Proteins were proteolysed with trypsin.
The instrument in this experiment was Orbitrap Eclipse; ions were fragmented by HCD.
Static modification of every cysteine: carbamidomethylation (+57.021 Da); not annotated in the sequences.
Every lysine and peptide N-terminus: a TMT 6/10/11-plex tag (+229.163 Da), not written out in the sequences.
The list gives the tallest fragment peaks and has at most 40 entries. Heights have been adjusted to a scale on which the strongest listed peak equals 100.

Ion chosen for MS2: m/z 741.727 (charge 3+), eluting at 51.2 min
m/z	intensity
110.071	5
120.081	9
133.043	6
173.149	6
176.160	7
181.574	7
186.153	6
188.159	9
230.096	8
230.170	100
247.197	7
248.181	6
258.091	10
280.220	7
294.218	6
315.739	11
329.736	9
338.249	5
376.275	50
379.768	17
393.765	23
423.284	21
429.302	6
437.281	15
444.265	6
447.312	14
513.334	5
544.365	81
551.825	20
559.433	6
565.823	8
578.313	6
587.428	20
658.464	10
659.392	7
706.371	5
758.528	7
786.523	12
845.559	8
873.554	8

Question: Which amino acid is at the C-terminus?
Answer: That is lysine (K).

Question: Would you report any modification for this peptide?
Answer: No modifications to list.

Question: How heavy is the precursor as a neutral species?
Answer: 2222.159 Da, calculated as (m/z − 1.00728) × 3.

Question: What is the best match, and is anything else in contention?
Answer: KAQSPCFGDDDPAK, 0.99

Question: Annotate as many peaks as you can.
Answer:
230.170  whole tag
544.365  y3
376.275  y1
393.765  b3²⁺
587.428  b1
437.281  b4²⁺
447.312  y2
786.523  b3
258.091  PC internal
658.464  b2
120.081  imm(F)
329.736  b2²⁺
565.823  b6²⁺
845.559  a4
873.554  b4
230.096  PC-CO internal
659.392  y4
758.528  a3
429.302  y2-H2O
559.433  a1
133.043  imm(C(cam))
294.218  b1²⁺

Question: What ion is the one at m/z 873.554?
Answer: For m/z 873.554, the assignment is b4: the first 4 residues (KAQS), charge 1+.

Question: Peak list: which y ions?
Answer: y1, y2, y3 and y4.

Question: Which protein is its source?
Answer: Secernin-1 (Scrn1, Q9CZC8), residues 319 to 332.